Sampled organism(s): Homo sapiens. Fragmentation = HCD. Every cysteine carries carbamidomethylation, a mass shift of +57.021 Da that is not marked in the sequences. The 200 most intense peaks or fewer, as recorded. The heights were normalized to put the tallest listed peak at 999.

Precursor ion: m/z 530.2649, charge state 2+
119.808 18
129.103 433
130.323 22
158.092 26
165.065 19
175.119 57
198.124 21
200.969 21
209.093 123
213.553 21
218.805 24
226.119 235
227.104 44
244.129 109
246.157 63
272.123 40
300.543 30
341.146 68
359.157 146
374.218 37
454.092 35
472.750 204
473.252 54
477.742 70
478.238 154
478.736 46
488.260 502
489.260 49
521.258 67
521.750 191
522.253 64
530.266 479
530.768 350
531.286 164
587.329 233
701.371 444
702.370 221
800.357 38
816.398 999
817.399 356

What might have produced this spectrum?
DKDNVNQAR
Confidence: 99%

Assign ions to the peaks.
y1 +R (175.119), y2 +A (246.157), y3 +Q (374.218), y4 +N (488.260), y5 +V (587.329), y6 +N (701.371), y7 +D (816.398), y8^2+ +K (472.750), b2 +DK (244.129), b3 +D (359.157), y1-17 (158.092), b2-18 (226.119), b2-17 (227.104), b3-18 (341.146), precursor-18^2+ (521.258), precursor-17^2+ (521.750), precursor^2+ (530.266), y8^2+ M+1 (473.252), y4 M+1 (489.260), precursor-17^2+ M+1 (522.253), precursor^2+ M+1 (530.768), y6 M+1 (702.370), y7 M+1 (817.399)

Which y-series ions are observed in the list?
y1, y2, y3, y4, y5, y6, y7 and y8.

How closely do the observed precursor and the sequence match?
Referenced to the computed m/z of 530.2625, the error is +4.5 ppm.

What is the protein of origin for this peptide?
Paraneoplastic antigen Ma1 (PNMA1, Q8ND90), residues 282 to 290.

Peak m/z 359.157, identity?
The m/z 359.157 peak is b3, meaning the first 3 residues (DKD), charge 1+.